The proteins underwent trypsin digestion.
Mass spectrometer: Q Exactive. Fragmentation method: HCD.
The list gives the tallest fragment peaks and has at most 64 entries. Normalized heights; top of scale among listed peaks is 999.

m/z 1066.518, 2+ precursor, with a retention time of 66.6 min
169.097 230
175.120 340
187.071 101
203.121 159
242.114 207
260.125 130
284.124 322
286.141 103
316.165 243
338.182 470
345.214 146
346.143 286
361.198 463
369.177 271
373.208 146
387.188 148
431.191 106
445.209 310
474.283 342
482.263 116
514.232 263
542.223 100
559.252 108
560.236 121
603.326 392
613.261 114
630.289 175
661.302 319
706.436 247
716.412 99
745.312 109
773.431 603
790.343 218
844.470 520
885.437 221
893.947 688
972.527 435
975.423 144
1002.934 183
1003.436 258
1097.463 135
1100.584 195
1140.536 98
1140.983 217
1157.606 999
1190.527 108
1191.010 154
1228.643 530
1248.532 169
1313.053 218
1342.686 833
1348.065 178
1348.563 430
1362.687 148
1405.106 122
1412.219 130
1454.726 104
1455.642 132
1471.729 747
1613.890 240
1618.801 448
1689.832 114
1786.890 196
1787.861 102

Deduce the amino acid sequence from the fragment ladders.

The precursor is at m/z 1066.518, its charge is 2+, and its neutral mass is 2131.021 Da.

The y ions, taken from the C-terminus, build up from water plus a proton (19.018):
y1 175.120: +156.102 = R
y2 361.198: +186.078 = W
y3 474.283: +113.085 = L/I
y4 603.326: +129.043 = E
y5 716.412: +113.086 = L/I
y6 773.431: +57.019 = G
y7 844.470: +71.039 = A
y8 972.527: +128.057 = Q
y9 1100.584: +128.057 = Q
y10 1157.606: +57.022 = G
y11 1228.643: +71.037 = A
y12 1342.686: +114.043 = N
y13 1471.729: +129.043 = E
y14 1618.801: +147.072 = F
y15 1689.832: +71.031 = A
y16 1786.890: +97.058 = P
Interval from the last y ion to the full peptide (MH+): 345.14 = a gap, not read here

b series read N-terminus first; origin at a proton (1.007):
b? 346.143: +345.136 = a gap, not read here
b? 514.232: +168.089 = maybe A + P; order not shown
b? 661.302: +147.070 = F
b? 790.343: +129.041 = E
b? 975.423: +185.080 = maybe A + N, or G + Q; order not shown

What the steps support is <345.136>PAFENAGQQAGLELWR; they leave the rest open. Each L may be isoleucine.

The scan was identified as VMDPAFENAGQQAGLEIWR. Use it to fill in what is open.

VMD weighs 345.136, for the gap of 345.136.
The whole peptide comes to 2131.016 Da, against 2131.021 measured.

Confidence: almost certain
Assignments: y(10) at 1157.606; y(12) at 1342.686; y(13) at 1471.729; y(16)^2 at 893.947; y(6) at 773.431; y(11) at 1228.643; y(7) at 844.470; y(2) at 361.198; y(14) at 1618.801; y(8) at 972.527; y(4) at 603.326; y(3) at 474.283; y(1) at 175.120; internal DPA at 284.124; b(6) at 661.302; internal PAFE at 445.209; b(3) at 346.143; b(5) at 514.232; internal PAF at 316.165; internal PA at 169.097; y(16)-NH3^2 at 885.437; b(7) at 790.343; y(16) at 1786.890; y(9) at 1100.584; internal PAFENA at 630.289; a(2) at 203.121; b(9) at 975.423; y(15) at 1689.832; internal PAFEN at 559.252; internal DPAF at 431.191; y(5) at 716.412